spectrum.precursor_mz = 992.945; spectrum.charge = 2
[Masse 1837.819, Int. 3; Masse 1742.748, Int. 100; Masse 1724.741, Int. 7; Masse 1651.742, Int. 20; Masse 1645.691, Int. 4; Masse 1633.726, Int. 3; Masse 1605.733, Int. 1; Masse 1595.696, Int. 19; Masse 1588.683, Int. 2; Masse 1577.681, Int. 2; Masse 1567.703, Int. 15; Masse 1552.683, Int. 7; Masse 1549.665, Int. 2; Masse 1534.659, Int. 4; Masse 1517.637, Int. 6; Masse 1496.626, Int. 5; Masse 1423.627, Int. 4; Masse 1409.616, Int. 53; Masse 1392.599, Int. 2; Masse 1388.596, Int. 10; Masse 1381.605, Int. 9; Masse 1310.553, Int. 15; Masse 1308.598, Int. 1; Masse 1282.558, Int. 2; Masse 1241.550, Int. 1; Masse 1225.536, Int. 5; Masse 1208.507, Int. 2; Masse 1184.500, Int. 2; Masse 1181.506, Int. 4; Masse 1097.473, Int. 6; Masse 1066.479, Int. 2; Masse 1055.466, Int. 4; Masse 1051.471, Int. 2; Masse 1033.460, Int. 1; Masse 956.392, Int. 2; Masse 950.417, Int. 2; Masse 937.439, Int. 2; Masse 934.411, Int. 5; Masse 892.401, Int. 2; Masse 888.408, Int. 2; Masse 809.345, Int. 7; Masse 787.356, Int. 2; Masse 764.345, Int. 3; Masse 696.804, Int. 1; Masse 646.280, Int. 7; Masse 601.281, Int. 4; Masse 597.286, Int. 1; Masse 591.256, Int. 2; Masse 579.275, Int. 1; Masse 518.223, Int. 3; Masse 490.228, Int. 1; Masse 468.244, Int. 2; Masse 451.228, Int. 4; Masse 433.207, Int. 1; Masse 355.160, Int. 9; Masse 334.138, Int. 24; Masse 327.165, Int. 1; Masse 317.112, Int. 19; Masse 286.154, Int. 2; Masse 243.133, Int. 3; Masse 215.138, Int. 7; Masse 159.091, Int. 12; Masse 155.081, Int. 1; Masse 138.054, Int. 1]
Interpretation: ELPGAEYQYKEDEVWE, 0.99
Bond coverage: 13 of 15
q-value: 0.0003
From protein: Bone morphogenetic protein 3 (BMP3, P22444)
Location: 304-319
Protein's organism: Bos taurus
Precursor neutral mass: 1983.875 Da
Explained peaks: 1742.75: y14, 334.14: y2, 1651.74: b14, 159.09: immonium W, 1388.60: y10, 355.16: int PGAE, 1724.74: y14-H2O, 215.14: a2, 646.28: int PGAEYQ, 1552.68: b13, 1517.64: y11, 1097.47: y8, 934.41: y7, 1225.54: y9, 1423.63: b12, 1645.69: y13, 1534.66: b13-H2O, 1633.73: b14-H2O, 518.22: int PGAEY, 243.13: b2, 1837.82: b15, 1588.68: y12, 888.41: b8, 1208.51: y9-NH3, 1051.47: b9, 286.15: int VW, 468.24: b5, 155.08: int PG, 433.21: y3, 1033.46: b9-H2O, 579.28: b6-H2O, 597.29: b6, 1308.60: b11

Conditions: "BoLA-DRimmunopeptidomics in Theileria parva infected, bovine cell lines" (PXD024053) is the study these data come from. Taxon: Bos taurus. These are peptides measured without any protease digest.